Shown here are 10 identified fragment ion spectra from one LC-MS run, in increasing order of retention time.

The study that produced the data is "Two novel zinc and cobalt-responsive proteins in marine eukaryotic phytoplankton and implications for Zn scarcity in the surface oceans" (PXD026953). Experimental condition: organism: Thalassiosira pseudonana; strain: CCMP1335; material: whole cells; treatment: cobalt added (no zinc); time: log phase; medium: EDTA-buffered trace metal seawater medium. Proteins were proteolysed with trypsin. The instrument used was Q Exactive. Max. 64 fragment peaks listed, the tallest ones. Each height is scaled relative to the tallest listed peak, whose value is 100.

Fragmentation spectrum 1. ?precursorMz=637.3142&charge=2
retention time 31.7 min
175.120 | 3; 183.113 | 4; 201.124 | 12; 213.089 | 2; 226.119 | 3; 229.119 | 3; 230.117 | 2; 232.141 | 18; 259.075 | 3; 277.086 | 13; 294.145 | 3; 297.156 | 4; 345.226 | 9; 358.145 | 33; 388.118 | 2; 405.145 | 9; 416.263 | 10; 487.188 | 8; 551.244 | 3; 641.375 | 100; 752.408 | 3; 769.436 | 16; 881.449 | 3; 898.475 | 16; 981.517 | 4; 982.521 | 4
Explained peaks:
641.375 → y6
358.145 → b3-18
232.141 → y2
769.436 → y7
898.475 → y8
277.086 → M(ox)E internal
201.124 → a2
416.263 → y4
405.145 → M(ox)EQ internal
345.226 → y3
487.188 → b4-18
297.156 → PQA internal
982.521 → y9-64 iso1
981.517 → y9-64
229.119 → b2
881.449 → y8-17
175.120 → y1
226.119 → QP internal
752.408 → y7-17
259.075 → M(ox)E-18 internal
Best candidate: EVM(ox)EQPQAIGR (prob. 0.99)
Error: +0.5 ppm
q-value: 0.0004
Protein match: Glutamine--fructose-6-phosphate aminotransferase [isomerizing] (GFA_2, B8CDW8)
Precursor neutral mass: 1272.614 Da

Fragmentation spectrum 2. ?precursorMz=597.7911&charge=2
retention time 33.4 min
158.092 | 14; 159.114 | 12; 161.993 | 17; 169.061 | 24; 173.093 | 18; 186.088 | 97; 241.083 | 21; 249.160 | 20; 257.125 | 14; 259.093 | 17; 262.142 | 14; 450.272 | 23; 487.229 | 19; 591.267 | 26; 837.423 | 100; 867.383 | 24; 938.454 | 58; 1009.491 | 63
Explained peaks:
837.423 → y8
186.088 → b2
1009.491 → y10
938.454 → y9
169.061 → b2-17
450.272 → y4
173.093 → AT internal
257.125 → b3
158.092 → a2
Best candidate: ANATGNSEGFVK (prob. 0.90)
Error: -0.0 ppm
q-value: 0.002
Protein match: Dihydrolipoyl dehydrogenase (LPD, B8LBI2)
Precursor neutral mass: 1193.568 Da

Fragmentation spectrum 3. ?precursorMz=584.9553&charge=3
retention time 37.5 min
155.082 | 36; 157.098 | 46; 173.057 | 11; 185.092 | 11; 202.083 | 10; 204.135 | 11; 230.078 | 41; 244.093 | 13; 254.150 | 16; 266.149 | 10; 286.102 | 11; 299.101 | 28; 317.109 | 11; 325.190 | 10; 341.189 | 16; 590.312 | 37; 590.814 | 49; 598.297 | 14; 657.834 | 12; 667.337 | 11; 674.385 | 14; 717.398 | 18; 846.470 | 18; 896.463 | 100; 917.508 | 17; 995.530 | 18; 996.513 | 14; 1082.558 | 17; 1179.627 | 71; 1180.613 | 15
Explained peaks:
896.463 → y8
1179.627 → y11
590.814 → y11^2+ iso1
157.098 → b2
230.078 → ND internal
590.312 → y11^2+
299.101 → NDS-18 internal
995.530 → y9
1082.558 → y10
598.297 → y5
185.092 → PS internal
204.135 → y2
317.109 → NDS internal
202.083 → ND-28 internal
Best candidate: GVNDSTPSVGIQEQHGK (prob. 0.99)
Error: +0.1 ppm
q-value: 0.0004
Protein match: ATPase dynein-related AAA domain-containing protein (THAPSDRAFT_3078, B8BWR3)
Precursor neutral mass: 1751.844 Da

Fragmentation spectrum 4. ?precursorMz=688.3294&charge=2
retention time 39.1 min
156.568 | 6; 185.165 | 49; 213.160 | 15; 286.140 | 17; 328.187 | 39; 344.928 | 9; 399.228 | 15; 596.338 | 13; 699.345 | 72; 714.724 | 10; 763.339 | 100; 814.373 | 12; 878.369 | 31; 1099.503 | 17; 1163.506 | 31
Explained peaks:
763.339 → y6
699.345 → y6-64
185.165 → a2
328.187 → b3
878.369 → y7
1163.506 → y10
286.140 → VDA internal
1099.503 → y10-64
213.160 → b2
399.228 → b4
814.373 → y7-64
Best candidate: IVDAVDPQEM(ox)SR (prob. 0.90)
Error: -0.5 ppm
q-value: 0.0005
Protein match: Serine aminopeptidase S33 domain-containing protein (THAPSDRAFT_8472, B8C9K8)
Precursor neutral mass: 1374.644 Da

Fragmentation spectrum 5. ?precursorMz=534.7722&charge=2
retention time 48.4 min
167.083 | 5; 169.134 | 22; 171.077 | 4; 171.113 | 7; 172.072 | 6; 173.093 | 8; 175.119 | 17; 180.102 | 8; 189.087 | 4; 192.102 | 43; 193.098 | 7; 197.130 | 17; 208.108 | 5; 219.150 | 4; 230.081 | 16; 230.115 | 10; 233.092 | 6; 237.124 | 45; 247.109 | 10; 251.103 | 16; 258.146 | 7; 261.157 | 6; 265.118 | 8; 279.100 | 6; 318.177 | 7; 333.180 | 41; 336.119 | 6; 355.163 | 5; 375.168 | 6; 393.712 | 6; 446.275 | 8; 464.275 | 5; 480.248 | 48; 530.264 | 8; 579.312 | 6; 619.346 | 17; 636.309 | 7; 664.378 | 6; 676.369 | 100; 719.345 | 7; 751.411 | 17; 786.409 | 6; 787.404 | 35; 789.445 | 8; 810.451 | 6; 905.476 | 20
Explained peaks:
676.369 → y6
480.248 → y4
237.124 → a2
333.180 → y3
787.404 → y7-17
169.134 → PV-28 internal
905.476 → y8
197.130 → PV internal
247.109 → b2-18
230.115 → TQ internal
265.118 → b2
530.264 → PVFGE internal
719.345 → b6-17
258.146 → y2-18
393.712 → y7-18^2+
786.409 → y7-18
579.312 → y5
375.168 → b3-18
Best candidate: YTQPVFGEK (prob. 0.99)
Error: +1.0 ppm
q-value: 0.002
Protein match: Uncharacterized protein (THAPSDRAFT_21414, B8BV60)
Precursor neutral mass: 1067.530 Da

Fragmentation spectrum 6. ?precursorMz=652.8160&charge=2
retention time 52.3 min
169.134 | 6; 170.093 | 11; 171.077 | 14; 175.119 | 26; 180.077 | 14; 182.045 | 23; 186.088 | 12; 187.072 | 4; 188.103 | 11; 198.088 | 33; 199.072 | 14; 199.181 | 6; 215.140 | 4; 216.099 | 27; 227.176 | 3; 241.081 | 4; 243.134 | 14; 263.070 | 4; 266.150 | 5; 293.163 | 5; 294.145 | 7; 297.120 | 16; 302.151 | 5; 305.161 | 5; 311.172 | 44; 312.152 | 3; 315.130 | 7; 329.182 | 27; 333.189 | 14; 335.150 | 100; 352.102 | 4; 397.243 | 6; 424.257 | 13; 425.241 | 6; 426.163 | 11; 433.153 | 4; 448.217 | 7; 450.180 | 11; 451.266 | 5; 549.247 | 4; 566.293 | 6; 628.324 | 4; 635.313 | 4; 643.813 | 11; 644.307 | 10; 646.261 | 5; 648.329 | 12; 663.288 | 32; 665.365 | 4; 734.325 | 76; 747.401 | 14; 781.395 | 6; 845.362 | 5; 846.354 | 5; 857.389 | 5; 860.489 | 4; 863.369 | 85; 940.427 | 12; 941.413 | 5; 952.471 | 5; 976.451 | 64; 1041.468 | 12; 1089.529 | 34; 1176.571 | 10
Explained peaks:
335.150 → y2
863.369 → y7
734.325 → y6
976.451 → y8
311.172 → b3-18
1089.529 → y9
198.088 → b2-18
663.288 → y5
216.099 → b2
329.182 → b3
175.119 → y1
297.120 → EAN-18 internal
243.134 → IE internal
199.072 → b2-17
424.257 → b4-18
186.088 → AN internal
450.180 → y3
188.103 → a2
643.813 → p-18^2+
1176.571 → y10
644.307 → p-17^2+
315.130 → EAN internal
425.241 → b4-17
199.181 → II-28 internal
952.471 → b9-18
646.261 → y5-17
845.362 → y7-18
433.153 → y3-17
215.140 → IE-28 internal
549.247 → y4
227.176 → II internal
312.152 → b3-17
Best candidate: QSIIEANVDC(cam)R (prob. 0.99)
Error: -1.2 ppm
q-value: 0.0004
Protein match: Small ribosomal subunit protein eS1 (RS3A, B8CET5)
Precursor neutral mass: 1303.617 Da
Looks chimeric with: DM(ox)TC(cam)DVDLYR (2+), giving b2 263.070, y3 451.266, y4 566.293, y5 665.365, y7 940.427, y8 1041.468

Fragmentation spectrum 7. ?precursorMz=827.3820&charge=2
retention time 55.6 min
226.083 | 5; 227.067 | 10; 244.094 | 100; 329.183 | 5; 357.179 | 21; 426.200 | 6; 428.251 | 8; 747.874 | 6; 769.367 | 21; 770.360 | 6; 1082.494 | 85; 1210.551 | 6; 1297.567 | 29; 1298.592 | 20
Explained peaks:
244.094 → b2
1082.494 → y9
1297.567 → y11
357.179 → b3
769.367 → y6
227.067 → b2-17
770.360 → b7
1210.551 → y10
426.200 → b4-18
329.183 → a3
226.083 → b2-18
Best candidate: DQISQPTDGC(cam)YLTR (prob. 0.90)
Error: +1.8 ppm
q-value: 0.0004
Protein match: Pherophorin domain-containing protein (THAPSDRAFT_24293, B8LBN4)
Precursor neutral mass: 1652.749 Da

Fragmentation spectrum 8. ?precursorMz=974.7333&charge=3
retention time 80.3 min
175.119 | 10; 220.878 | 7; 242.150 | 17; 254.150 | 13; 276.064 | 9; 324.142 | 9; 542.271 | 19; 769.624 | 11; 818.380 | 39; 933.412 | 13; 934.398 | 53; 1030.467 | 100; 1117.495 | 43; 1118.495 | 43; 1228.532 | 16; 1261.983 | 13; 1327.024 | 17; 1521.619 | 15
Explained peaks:
1030.467 → y8
1118.495 → y9 iso1
1117.495 → y9
818.380 → y6
542.271 → y4
242.150 → IQ internal
1228.532 → y10-17
1261.983 → y21^2+
254.150 → b3-18
933.412 → y7
175.119 → y1
276.064 → C(cam)D internal
Best candidate: GTIQNDSC(cam)HGNFAC(cam)DQSPDFEGFYR (prob. 0.90)
Error: +0.4 ppm
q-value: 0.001
Protein match: DUF7640 domain-containing protein (THAPSDRAFT_8219, B8C8R2)
Precursor neutral mass: 2921.178 Da

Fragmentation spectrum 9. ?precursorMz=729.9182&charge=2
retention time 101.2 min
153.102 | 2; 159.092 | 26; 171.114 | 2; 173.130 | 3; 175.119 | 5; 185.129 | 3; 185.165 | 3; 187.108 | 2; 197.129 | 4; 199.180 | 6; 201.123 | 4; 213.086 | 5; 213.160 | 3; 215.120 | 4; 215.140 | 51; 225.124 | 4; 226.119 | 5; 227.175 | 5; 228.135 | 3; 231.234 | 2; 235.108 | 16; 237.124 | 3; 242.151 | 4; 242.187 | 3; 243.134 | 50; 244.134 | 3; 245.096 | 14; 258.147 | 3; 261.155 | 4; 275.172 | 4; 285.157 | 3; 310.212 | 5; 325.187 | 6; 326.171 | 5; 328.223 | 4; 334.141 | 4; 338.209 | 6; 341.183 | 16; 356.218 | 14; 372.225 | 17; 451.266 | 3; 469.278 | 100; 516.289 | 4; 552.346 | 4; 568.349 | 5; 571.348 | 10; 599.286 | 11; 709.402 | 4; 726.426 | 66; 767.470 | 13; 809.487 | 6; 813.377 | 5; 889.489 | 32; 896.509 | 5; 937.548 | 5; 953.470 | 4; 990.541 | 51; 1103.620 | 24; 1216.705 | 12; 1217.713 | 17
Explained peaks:
726.426 → y6
215.140 → a2
990.541 → y8
243.134 → b2
889.489 → y7
1103.620 → y9
1217.713 → y10 iso1
356.218 → b3
1216.705 → y10
338.209 → b3-18
199.180 → IL-28 internal
325.187 → PLN internal
227.175 → IL internal
175.119 → y1
709.402 → y6-17
225.124 → b2-18
516.289 → y4
328.223 → a3
228.135 → LN internal
Best candidate: EILLTYPLNNIR (prob. 0.99)
Error: -1.6 ppm
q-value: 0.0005
Protein match: Photosystem I assembly protein Ycf4 (ycf4, A0T0U3)
Precursor neutral mass: 1457.822 Da

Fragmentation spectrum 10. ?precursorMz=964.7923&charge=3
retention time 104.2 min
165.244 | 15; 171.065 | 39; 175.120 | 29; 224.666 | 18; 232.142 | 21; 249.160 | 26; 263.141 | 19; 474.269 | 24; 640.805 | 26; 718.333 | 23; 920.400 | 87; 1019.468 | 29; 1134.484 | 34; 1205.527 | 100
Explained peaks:
1205.527 → y11
920.400 → y8
1134.484 → y10
1019.468 → y9
175.120 → y1
249.160 → a2
474.269 → y4
718.333 → y6
232.142 → y2
Best candidate: LYPSVGHLYPAGTSMLADVSDEDELGR (prob. 0.90)
Error: -3.3 ppm
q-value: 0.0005
Protein match: V-type proton ATPase subunit (VAT3, B8CC80)
Precursor neutral mass: 2891.355 Da